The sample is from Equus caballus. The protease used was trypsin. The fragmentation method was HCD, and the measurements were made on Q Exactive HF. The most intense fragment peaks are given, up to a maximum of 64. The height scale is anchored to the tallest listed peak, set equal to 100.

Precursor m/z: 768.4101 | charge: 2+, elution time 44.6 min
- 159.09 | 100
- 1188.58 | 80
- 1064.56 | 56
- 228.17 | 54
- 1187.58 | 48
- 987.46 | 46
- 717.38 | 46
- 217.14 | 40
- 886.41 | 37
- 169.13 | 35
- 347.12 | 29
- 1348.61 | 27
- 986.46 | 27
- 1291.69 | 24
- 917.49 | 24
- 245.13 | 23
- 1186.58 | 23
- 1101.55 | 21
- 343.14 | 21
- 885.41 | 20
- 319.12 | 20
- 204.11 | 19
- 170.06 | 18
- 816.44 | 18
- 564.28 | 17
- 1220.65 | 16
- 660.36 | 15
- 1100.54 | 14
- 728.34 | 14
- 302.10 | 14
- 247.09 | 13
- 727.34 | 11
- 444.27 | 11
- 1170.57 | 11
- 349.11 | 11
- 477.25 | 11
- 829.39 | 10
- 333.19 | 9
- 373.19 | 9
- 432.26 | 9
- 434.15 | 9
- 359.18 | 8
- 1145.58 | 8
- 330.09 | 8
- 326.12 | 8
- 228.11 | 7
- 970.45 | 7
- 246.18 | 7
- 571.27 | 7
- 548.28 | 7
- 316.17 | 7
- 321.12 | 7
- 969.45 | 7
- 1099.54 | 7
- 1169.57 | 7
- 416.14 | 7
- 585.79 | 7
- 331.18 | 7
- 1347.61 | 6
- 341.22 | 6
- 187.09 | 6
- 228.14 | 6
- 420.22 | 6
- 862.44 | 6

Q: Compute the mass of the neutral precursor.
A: Result 1534.806 Da; calc: (m/z − 1.00728) × 2.

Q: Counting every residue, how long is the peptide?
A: Peptide length = 14 residues.

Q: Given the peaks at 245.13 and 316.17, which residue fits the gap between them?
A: The spacing comes out at 71.04. That corresponds to alanine (A), residue mass 71.04.

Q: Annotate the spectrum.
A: [(246.18, "y2 +VK"), (432.26, "y3 +W"), (660.36, "y5 +PM"), (717.38, "y6 +G"), (816.44, "y7 +V"), (917.49, "y8 +T"), (1064.56, "y9 +F"), (1220.65, "y11 +GV"), (1291.69, "y12 +A"), (245.13, "b2 +LM"), (316.17, "b3 +A"), (373.19, "b4 +G"), (217.14, "a2"), (228.14, "int(AGV)"), (359.18, "int(MAGV)"), (159.09, "immonium W")]

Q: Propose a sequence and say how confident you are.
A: LMAGVFTVGPMWVK - high
Likely interfering peptide: WC[+57.0215]SLTGTYSGSWK, 2+, precursor 766.84. Ions: y2 333.19, b2 347.12, y3 420.22, b3 434.15, y4 477.25, y5 564.28, y6 727.34, y8 885.41, y9 986.46, y10 1099.54, y11 1186.58